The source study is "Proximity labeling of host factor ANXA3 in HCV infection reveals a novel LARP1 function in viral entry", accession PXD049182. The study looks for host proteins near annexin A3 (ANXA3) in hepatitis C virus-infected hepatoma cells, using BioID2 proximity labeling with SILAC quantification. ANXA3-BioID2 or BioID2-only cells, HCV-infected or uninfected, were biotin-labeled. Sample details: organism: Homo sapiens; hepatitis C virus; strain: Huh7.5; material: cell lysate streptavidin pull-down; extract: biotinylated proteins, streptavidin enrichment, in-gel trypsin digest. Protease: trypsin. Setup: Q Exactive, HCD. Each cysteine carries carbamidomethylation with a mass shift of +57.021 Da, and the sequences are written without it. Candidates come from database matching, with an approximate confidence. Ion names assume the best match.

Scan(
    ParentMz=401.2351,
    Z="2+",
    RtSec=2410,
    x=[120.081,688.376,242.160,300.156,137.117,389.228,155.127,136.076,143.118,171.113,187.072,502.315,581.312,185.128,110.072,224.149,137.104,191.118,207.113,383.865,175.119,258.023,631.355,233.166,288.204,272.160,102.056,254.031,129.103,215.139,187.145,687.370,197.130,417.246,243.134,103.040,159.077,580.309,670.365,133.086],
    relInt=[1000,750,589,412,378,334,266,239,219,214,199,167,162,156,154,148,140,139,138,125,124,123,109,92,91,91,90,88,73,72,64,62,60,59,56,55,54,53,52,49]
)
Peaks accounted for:
155.127 y1 +K(+8.01)
242.160 y2 +S
389.228 y3 +F
502.315 y4 +L
631.355 y5 +E
688.376 y6 +G
171.113 b2 +IG
300.156 b3 +E
137.117 y1-18
224.149 y2-18
670.365 y6-18
143.118 a2
272.160 a3
159.077 int(GE-28)
187.072 int(GE)
215.139 int(EL-28)
243.134 int(EL)
102.056 imm E
120.081 imm F
Peptide: IGELFSK(+8.01) (99%)
Modifications: a heavy SILAC label on K7; Chemical formula: C31[13C]6H60N6[15N]2O11; Precursor mass error: +4.1 ppm; Protein match: DNA-dependent protein kinase catalytic subunit (PRKDC, P78527); Observed mass: 800.456 Da; Order not shown by the fragments: none